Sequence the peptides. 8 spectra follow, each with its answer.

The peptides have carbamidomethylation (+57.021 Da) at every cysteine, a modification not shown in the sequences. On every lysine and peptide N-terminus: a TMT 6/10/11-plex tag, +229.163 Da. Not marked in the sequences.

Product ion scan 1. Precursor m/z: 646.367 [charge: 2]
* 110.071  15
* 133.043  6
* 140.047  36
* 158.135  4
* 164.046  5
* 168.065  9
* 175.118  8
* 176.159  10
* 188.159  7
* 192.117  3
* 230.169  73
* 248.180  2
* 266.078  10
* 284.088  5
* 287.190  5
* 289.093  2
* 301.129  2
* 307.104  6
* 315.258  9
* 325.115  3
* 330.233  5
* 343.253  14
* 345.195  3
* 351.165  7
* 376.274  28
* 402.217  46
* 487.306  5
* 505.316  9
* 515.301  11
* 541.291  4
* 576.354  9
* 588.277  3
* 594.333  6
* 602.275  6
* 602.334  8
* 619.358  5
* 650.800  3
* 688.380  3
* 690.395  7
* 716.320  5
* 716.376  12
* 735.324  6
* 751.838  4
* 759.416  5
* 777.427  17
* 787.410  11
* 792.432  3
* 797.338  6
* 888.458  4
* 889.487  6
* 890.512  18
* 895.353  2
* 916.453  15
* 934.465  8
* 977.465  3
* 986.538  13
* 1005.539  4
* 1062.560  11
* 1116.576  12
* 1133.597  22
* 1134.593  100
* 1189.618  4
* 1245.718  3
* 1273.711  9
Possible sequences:
#1 GDISNAEK 99%
Intensity explained: 41%
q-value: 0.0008
Protein's organism: Nematostella vectensis
Peak identities:
- 230.169: intact tag
- 287.190: b1
- 376.274: y1
- 402.217: b2
- 487.306: a3
- 505.316: y2
- 515.301: b3
- 576.354: y3
- 602.334: b4
- 688.380: a5
- 690.395: y4
- 716.376: b5
- 759.416: y5-H2O
- 777.427: y5
- 787.410: b6
- 888.458: a7
- 890.512: y6
- 916.453: b7
- 1005.539: y7

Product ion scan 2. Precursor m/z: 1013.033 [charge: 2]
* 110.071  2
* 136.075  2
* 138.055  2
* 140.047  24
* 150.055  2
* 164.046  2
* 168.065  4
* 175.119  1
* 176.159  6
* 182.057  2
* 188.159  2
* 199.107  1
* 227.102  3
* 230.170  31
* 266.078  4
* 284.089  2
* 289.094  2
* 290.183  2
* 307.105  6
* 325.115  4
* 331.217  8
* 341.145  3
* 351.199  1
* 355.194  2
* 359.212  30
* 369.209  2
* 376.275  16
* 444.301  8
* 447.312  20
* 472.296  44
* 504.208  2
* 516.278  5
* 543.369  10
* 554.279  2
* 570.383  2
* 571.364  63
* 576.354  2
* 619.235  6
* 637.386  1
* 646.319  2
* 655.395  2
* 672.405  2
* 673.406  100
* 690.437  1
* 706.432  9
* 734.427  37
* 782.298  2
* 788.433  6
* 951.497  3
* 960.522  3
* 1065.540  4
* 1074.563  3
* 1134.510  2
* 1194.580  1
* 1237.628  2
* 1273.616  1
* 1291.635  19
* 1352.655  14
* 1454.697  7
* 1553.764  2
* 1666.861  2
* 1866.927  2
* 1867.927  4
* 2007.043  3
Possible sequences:
#1 ELVYPENYDPEAK 99%
Intensity explained: 82%
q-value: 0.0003
Protein's organism: Nematostella vectensis
Peak identities:
- 136.075: immonium Y
- 199.107: PE-CO internal
- 227.102: PE internal
- 230.170: intact tag
- 331.217: a1
- 341.145: PEN internal
- 359.212: b1
- 376.275: y1
- 444.301: a2
- 447.312: y2
- 472.296: b2
- 504.208: YPEN internal
- 543.369: a3
- 571.364: b3
- 576.354: y3
- 619.235: PENYD internal
- 646.319: y9^2
- 655.395: y4-H2O
- 673.406: y4
- 706.432: a4
- 734.427: b4
- 788.433: y5
- 951.497: y6
- 960.522: b6
- 1065.540: y7
- 1074.563: b7
- 1194.580: y8
- 1237.628: b8
- 1273.616: y9-H2O
- 1291.635: y9
- 1352.655: b9
- 1454.697: y10
- 1553.764: y11
- 1666.861: y12

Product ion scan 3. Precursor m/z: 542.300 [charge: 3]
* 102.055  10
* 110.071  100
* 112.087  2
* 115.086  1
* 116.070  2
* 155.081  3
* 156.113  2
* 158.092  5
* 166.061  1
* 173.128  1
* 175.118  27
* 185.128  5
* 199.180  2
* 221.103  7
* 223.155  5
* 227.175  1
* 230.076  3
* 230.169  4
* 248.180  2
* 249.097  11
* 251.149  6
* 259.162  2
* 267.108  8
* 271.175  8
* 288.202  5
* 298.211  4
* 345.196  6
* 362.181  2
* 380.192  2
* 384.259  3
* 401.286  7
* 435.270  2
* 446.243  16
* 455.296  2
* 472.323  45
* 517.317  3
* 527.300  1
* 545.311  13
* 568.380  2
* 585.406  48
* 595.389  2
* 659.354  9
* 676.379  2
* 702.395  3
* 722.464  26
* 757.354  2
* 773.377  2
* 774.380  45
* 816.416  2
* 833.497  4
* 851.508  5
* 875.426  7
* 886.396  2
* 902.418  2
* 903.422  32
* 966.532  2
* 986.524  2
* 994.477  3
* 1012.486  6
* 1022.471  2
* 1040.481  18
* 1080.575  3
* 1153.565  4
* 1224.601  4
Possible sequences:
#1 DTVNDEHLALLR 99%
Intensity explained: 93%
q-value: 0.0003
Protein's organism: Nematostella vectensis
Peak identities:
- 102.055: immonium E
- 110.071: immonium H
- 112.087: immonium R-NH3
- 158.092: y1-NH3
- 175.118: y1
- 185.128: LA internal
- 199.180: LL-CO internal
- 223.155: HL-CO internal
- 227.175: LL internal
- 230.076: ND internal
- 230.169: intact tag
- 249.097: EH-H2O internal
- 251.149: HL internal
- 267.108: EH internal
- 271.175: y2-NH3
- 288.202: y2
- 298.211: LAL internal
- 345.196: b1
- 362.181: EHL-H2O internal
- 380.192: EHL internal
- 384.259: y3-NH3
- 401.286: y3
- 435.270: HLAL internal
- 446.243: b2
- 455.296: y4-NH3
- 472.323: y4
- 517.317: a3
- 527.300: b3-H2O
- 545.311: b3
- 568.380: y5-NH3
- 585.406: y5
- 659.354: b4
- 722.464: y6
- 757.354: b5-NH3
- 774.380: b5
- 833.497: y7-H2O
- 851.508: y7
- 875.426: a6
- 886.396: b6-NH3
- 903.422: b6
- 966.532: y8
- 1012.486: a7
- 1022.471: b7-H2O
- 1040.481: b7
- 1080.575: y9
- 1153.565: b8
- 1224.601: b9

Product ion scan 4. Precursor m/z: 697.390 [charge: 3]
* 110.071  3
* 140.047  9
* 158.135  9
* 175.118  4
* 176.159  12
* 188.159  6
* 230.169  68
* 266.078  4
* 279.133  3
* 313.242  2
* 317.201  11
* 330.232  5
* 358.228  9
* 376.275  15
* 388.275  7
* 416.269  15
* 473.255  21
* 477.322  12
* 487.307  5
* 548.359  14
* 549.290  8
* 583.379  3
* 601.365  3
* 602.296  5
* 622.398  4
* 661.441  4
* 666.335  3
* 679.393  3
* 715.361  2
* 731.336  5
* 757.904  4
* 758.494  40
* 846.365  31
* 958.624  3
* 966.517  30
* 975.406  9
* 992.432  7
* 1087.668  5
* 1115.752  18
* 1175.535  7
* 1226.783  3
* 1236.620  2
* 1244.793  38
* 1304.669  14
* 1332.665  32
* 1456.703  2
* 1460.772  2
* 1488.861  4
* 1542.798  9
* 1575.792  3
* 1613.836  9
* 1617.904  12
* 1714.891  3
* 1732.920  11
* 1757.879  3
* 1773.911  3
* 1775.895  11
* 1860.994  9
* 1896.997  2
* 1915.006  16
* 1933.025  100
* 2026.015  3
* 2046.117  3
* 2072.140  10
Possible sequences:
#1 QDEEDEKPLATK 99%
Intensity explained: 54%
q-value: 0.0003
Protein's organism: Nematostella vectensis
Peak identities:
- 230.169: intact tag
- 330.232: a1
- 358.228: b1
- 376.275: y1
- 473.255: b2
- 477.322: y2
- 487.307: EK internal
- 548.359: y3
- 602.296: b3
- 661.441: y4
- 715.361: b8^2
- 731.336: b4
- 758.494: y5
- 846.365: b5
- 975.406: b6
- 1115.752: y6
- 1226.783: y7-H2O
- 1244.793: y7
- 1304.669: a7
- 1332.665: b7
- 1488.861: y9
- 1542.798: b9
- 1613.836: b10
- 1617.904: y10
- 1714.891: b11
- 1732.920: y11

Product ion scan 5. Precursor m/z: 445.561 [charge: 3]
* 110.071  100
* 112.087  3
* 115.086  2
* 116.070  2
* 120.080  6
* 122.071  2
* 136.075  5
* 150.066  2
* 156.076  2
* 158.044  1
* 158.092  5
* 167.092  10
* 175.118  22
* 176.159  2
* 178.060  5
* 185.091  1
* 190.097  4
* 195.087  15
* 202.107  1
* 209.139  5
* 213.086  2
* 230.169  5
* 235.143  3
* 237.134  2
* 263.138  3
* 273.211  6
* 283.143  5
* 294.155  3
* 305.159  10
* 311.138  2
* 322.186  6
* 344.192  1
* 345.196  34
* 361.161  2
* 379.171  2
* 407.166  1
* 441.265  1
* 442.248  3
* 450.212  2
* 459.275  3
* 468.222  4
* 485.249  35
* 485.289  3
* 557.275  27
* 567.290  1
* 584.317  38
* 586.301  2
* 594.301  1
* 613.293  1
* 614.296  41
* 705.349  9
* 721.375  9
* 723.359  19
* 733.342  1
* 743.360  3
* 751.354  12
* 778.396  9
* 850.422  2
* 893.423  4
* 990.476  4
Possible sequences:
#1 DPDGHVYFR 99%
Intensity explained: 89%
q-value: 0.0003
Protein's organism: Nematostella vectensis
Peak identities:
- 110.071: immonium H
- 112.087: immonium R-NH3
- 120.080: immonium F
- 136.075: immonium Y
- 158.092: y1-NH3
- 167.092: GH-CO internal
- 175.118: y1
- 185.091: PD-CO internal
- 195.087: GH internal
- 209.139: HV-CO internal
- 213.086: PD internal
- 230.169: intact tag
- 235.143: VY-CO internal
- 237.134: HV internal
- 263.138: VY internal
- 283.143: YF-CO internal
- 294.155: GHV internal
- 305.159: y2-NH3
- 311.138: YF internal
- 322.186: y2
- 345.196: b1
- 407.166: PDGH internal
- 442.248: b2
- 468.222: y3-NH3
- 485.249: y3
- 557.275: b3
- 567.290: y4-NH3
- 584.317: y4
- 586.301: a4
- 614.296: b4
- 721.375: y5
- 723.359: a5
- 733.342: b5-H2O
- 751.354: b5
- 778.396: y6
- 850.422: b6
- 893.423: y7
- 990.476: y8

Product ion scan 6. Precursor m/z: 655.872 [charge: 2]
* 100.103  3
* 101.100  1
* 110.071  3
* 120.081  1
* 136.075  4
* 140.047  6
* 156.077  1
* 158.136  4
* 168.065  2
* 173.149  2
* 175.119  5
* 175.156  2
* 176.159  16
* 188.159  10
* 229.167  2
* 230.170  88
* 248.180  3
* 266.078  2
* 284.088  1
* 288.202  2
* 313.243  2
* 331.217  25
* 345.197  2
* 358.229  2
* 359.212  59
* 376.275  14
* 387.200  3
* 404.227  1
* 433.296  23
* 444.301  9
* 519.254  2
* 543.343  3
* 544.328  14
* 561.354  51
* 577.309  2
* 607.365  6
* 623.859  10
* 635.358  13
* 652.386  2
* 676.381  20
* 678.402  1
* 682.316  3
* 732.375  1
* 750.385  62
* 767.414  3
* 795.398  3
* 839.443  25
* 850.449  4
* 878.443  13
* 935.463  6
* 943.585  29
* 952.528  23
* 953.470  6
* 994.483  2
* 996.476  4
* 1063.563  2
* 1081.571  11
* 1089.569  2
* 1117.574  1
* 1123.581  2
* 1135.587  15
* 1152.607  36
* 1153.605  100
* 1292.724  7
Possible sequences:
#1 ELYDQGK 99%
Intensity explained: 59%
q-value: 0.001
Protein's organism: Nematostella vectensis
Peak identities:
- 136.075: immonium Y
- 230.170: intact tag
- 331.217: a1
- 359.212: b1
- 376.275: y1
- 433.296: y2
- 444.301: a2
- 543.343: y3-H2O
- 544.328: y3-NH3
- 561.354: y3
- 607.365: a3
- 635.358: b3
- 676.381: y4
- 732.375: b4-H2O
- 750.385: b4
- 839.443: y5
- 850.449: a5
- 878.443: b5
- 935.463: b6
- 952.528: y6

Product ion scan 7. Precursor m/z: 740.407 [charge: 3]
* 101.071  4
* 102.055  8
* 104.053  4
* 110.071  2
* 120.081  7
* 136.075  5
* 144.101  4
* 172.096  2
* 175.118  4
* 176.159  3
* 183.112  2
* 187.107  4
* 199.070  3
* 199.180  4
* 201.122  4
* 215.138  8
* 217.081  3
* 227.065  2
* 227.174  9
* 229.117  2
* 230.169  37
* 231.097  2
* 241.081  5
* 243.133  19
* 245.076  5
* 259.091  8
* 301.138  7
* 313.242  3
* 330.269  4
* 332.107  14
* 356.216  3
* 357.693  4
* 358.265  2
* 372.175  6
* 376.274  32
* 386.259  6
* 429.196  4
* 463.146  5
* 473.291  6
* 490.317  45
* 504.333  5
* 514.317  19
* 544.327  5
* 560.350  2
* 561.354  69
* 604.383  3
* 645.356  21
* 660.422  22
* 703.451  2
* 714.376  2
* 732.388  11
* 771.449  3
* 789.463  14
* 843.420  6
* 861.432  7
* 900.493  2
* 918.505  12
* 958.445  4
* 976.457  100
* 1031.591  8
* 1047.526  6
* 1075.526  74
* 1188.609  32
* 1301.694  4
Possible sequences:
#1 GVQMSEDVILEEVANK 99%
Intensity explained: 91%
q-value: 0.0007
Protein's organism: Nematostella vectensis
Peak identities:
- 101.071: immonium Q
- 102.055: immonium E
- 104.053: immonium M
- 199.070: SE-H2O internal
- 199.180: IL-CO internal
- 201.122: EV-CO internal
- 215.138: LE-CO internal
- 217.081: SE internal
- 227.065: ED-H2O internal
- 227.174: IL internal
- 229.117: EV internal
- 230.169: intact tag
- 231.097: EE-CO internal
- 241.081: EE-H2O internal
- 243.133: LE internal
- 245.076: ED internal
- 259.091: EE internal
- 332.107: SED internal
- 356.216: ILE internal
- 358.265: a2
- 372.175: LEE internal
- 376.274: y1
- 386.259: b2
- 429.196: EEVA internal
- 463.146: MSED internal
- 473.291: y2-NH3
- 490.317: y2
- 514.317: b3
- 544.327: y3-NH3
- 561.354: y3
- 645.356: b4
- 660.422: y4
- 714.376: b5-H2O
- 732.388: b5
- 771.449: y5-H2O
- 789.463: y5
- 843.420: b6-H2O
- 861.432: b6
- 900.493: y6-H2O
- 918.505: y6
- 958.445: b7-H2O
- 976.457: b7
- 1031.591: y7
- 1047.526: a8
- 1075.526: b8
- 1188.609: b9
- 1301.694: b10

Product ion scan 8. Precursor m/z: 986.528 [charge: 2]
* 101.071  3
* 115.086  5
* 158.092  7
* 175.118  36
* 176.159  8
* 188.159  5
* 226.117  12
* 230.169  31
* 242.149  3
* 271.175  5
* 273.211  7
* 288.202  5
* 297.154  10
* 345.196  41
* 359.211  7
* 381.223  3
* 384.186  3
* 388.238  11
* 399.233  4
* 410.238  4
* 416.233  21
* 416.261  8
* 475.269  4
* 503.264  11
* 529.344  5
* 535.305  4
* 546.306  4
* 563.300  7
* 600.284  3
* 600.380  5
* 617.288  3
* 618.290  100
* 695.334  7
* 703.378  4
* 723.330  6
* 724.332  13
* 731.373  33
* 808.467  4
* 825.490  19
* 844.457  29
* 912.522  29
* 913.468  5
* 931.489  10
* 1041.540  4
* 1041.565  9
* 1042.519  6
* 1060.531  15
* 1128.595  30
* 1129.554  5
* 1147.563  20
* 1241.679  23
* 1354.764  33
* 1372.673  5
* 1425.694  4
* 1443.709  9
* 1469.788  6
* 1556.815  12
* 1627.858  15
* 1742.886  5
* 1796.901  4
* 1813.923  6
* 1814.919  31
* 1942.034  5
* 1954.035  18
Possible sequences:
#1 DASDILSESPQAIQLR 99%
Intensity explained: 79%
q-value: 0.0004
Protein's organism: Nematostella vectensis
Peak identities:
- 101.071: immonium Q
- 158.092: y1-NH3
- 175.118: y1
- 226.117: PQ internal
- 230.169: intact tag
- 242.149: IQ internal
- 271.175: y2-NH3
- 288.202: y2
- 297.154: PQA internal
- 345.196: b1
- 384.186: SPQA internal
- 388.238: a2
- 399.233: y3-NH3
- 410.238: PQAI internal
- 416.233: b2
- 416.261: y3
- 475.269: a3
- 503.264: b3
- 529.344: y4
- 600.284: b4-H2O
- 600.380: y5
- 618.290: b4
- 703.378: a5
- 731.373: b5
- 808.467: y7-NH3
- 825.490: y7
- 844.457: b6
- 912.522: y8
- 931.489: b7
- 1041.565: y9
- 1042.519: b8-H2O
- 1060.531: b8
- 1128.595: y10
- 1129.554: b9-H2O
- 1147.563: b9
- 1241.679: y11
- 1354.764: y12
- 1372.673: b11
- 1425.694: b12-H2O
- 1443.709: b12
- 1469.788: y13
- 1627.858: y15

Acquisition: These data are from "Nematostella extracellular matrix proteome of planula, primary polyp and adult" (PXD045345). Source species: Nematostella vectensis. The sample was digested using trypsin. MS used: Q Exactive.